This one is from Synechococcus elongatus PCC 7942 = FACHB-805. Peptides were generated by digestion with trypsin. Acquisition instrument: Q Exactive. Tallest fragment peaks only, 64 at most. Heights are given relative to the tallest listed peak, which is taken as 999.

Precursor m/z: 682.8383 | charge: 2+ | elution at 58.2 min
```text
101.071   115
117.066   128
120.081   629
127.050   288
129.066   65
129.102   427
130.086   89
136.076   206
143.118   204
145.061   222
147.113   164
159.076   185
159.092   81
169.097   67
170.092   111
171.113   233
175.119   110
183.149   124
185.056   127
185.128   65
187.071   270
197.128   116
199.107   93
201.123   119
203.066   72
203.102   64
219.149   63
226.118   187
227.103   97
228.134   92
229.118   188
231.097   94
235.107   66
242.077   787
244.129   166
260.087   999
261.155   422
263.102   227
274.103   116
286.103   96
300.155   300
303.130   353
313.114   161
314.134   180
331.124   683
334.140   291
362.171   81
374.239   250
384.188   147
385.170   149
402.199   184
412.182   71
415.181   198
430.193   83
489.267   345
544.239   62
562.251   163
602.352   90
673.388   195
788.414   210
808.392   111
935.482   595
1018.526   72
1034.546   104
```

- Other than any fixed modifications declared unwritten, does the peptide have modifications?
  None to report.

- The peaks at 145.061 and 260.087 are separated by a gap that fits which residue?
  The step is 115.026; aspartate (D) has residue mass 115.027 and matches it.

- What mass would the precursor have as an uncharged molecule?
  1363.662 Da = 2 × (m/z − 1.00728).

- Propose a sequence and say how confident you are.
  #1 GSDAVFDALDLNK [99%]

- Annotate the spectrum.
  147.11 → y1+
261.16 → y2+
374.24 → y3+
489.27 → y4+
602.35 → y5+
673.39 → y6+
788.41 → y7+
935.48 → y8+
1034.55 → y9+
145.06 → b2+
260.09 → b3+
331.12 → b4+
430.19 → b5+
129.10 → y1-H2O+
130.09 → y1-NH3+
244.13 → y2-NH3+
127.05 → b2-H2O+
242.08 → b3-H2O+
313.11 → b4-H2O+
412.18 → b5-H2O+
117.07 → a2+
303.13 → a4+
402.20 → a5+
143.12 → internal AV-CO
159.08 → internal DA-CO
171.11 → internal AV
185.06 → internal SD-H2O
185.13 → internal AL
187.07 → internal DA
201.12 → internal LD-CO
203.07 → internal SD
228.13 → internal LN
229.12 → internal LD
235.11 → internal FD-CO
263.10 → internal FD
274.10 → internal SDA
300.16 → internal DAL
334.14 → internal FDA
362.17 → internal VFD
415.18 → internal DALD
120.08 → Imm-F

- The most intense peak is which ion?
  m/z 260.087 is due to b3+, that is, the first 3 residues (GSD), charge 1+.

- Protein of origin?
  Transaldolase (tal, Q5N127, Synechococcus sp.), residues 358 to 370 (other genes whose proteins hold it: 1).

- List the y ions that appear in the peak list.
  y1, y2, y3, y4, y5, y6, y7, y8 and y9.

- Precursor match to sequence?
  Referenced to the computed m/z of 682.8383, the error is +0.1 ppm.